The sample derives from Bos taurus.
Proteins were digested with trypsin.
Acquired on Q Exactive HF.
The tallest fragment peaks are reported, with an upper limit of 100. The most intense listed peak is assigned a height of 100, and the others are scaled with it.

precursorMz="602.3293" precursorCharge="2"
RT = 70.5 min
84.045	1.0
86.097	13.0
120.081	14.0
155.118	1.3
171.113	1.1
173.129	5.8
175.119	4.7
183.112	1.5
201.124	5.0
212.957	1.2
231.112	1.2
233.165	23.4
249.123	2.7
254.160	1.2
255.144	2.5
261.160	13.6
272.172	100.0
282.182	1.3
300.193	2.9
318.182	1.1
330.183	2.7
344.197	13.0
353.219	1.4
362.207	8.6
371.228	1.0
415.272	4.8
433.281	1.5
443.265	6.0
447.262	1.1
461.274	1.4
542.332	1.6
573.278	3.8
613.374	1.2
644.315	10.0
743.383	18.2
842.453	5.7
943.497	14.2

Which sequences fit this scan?
LFTVVAWDPR 99%

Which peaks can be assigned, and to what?
- 86.097: L/I immonium
- 120.081: F immonium
- 171.113: internal-VA
- 173.129: internal-TV-CO
- 175.119: y1
- 183.112: internal-TV-H2O
- 201.124: internal-TV
- 231.112: internal-FT-H2O
- 233.165: a2
- 249.123: internal-FT
- 254.160: y2-H2O
- 255.144: y2-NH3
- 261.160: b2
- 272.172: y2
- 282.182: internal-TVV-H2O
- 300.193: internal-TVV
- 344.197: b3-H2O
- 362.207: b3
- 371.228: internal-TVVA
- 433.281: a4
- 443.265: b4-H2O
- 447.262: internal-FTVV
- 461.274: b4
- 542.332: b5-H2O
- 573.278: y4
- 613.374: b6-H2O
- 644.315: y5
- 743.383: y6
- 842.453: y7
- 943.497: y8

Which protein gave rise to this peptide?
Biphenyl hydrolase like (BPHL, F1MFG7), residues 100 to 109.

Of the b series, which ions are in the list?
b2, b3 and b4.

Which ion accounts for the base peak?
At m/z 272.172 the ion is y2, which denotes the last 2 residues (PR), charge 1+.